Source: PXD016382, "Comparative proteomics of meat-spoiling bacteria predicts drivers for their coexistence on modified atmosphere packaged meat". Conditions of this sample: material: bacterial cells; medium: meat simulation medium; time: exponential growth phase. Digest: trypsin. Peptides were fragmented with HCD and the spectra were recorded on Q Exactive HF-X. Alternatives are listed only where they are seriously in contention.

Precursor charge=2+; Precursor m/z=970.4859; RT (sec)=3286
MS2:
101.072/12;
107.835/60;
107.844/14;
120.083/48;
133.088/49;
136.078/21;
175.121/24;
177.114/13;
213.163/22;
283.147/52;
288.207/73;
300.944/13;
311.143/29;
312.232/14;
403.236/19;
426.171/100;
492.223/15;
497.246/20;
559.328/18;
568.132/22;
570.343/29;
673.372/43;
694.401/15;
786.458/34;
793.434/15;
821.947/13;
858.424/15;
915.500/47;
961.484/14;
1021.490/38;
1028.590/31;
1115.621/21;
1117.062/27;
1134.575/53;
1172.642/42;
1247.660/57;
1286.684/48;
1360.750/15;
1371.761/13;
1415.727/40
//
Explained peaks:
* 175.121 = y_1
* 288.207 = y_2
* 403.236 = y_3
* 559.328 = y_5
* 673.372 = y_6
* 786.458 = y_7
* 915.500 = y_8
* 1028.590 = y_9
* 1115.621 = y_10
* 1172.642 = y_11
* 1286.684 = y_12
* 1415.727 = y_13
* 311.143 = b_2
* 426.171 = b_3
* 283.147 = a_2
* 961.484 = prec-18(2+)
* 120.083 = Imm-F
* 136.078 = Imm-Y
Peptide call: FYDVENGSIEINGVDIR
Confidence in the match: 0.99
Runners-up: none
PTMs: none
Chemical formula: C85H130N22O30
Calculated mass: 1938.9323 Da
Share of listed intensity explained: 57%
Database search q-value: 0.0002
Protein's organism: Carnobacterium maltaromaticum